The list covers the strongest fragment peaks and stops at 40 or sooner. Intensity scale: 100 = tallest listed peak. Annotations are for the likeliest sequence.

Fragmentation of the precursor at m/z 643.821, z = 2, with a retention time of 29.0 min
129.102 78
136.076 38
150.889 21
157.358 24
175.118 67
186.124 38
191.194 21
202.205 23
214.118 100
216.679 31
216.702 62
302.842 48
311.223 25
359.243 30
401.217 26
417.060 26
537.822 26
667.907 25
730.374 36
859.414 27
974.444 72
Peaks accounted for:
- y1 +R, 175.118
- y3 +IA, 359.243
- y6 +QQD, 730.374
- y7 +E, 859.414
- y8 +D, 974.444
- b2 +VN, 214.118
- a2, 186.124
Hits:
- VNVDEQQDIAR (confident)
PTMs: none | Elemental formula: C52H87N17O21 | Share of listed intensity explained: 44% | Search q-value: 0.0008 | Residues the ladder does not order: V1-N2, Q6-D8, I9-A10

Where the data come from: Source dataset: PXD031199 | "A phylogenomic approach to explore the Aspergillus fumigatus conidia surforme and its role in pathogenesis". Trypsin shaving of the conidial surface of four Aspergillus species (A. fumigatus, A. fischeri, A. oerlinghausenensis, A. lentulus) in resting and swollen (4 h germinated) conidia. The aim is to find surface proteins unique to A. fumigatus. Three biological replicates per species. Proteins were proteolysed with trypsin. Data were collected on Q Exactive HF.